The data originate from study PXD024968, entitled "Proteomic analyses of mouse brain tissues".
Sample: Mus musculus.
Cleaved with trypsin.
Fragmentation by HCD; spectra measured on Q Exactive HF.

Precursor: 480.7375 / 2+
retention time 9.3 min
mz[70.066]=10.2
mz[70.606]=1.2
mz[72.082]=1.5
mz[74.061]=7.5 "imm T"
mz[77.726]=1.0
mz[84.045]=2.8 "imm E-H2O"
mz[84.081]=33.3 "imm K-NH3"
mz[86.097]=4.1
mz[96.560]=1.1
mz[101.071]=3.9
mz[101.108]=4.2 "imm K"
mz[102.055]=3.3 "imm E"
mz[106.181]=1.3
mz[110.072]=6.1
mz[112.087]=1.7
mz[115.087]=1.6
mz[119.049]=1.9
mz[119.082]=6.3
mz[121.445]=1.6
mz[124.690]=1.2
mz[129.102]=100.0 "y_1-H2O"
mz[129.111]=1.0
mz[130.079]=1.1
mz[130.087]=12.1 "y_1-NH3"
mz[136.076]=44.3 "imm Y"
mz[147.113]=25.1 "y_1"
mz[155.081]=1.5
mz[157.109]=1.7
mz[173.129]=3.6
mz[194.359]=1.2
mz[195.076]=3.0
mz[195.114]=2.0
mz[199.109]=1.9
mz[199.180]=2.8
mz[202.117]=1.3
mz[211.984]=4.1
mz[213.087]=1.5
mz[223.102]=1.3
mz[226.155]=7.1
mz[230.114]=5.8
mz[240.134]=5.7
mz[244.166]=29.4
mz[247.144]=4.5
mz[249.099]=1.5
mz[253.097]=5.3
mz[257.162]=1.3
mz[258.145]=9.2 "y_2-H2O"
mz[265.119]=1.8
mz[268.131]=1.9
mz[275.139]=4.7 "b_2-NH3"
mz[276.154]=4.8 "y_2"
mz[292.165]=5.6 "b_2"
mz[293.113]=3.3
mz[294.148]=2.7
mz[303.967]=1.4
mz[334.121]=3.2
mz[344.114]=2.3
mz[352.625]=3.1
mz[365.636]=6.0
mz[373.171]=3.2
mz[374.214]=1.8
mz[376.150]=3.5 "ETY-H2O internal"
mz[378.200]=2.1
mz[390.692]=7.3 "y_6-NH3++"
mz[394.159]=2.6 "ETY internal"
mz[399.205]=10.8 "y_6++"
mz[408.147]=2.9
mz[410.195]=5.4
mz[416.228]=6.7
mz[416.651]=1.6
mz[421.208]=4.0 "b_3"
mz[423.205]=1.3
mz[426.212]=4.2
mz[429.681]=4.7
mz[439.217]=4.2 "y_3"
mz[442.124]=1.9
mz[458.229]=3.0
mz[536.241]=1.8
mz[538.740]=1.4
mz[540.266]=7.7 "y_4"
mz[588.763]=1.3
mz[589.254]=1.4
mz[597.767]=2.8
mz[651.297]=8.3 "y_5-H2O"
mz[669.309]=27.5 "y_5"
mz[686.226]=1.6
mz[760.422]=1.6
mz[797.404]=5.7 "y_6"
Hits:
#1 YKETYEK, probability 0.99
Modifications: none
Precursor mass error: +0.5 ppm
Share of listed intensity explained: 62%
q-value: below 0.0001
Source protein: Nebulin (Neb, A0A571BF58)
Position in protein: 5219-5225
Organism: Mus musculus
Stretches of unproven order: none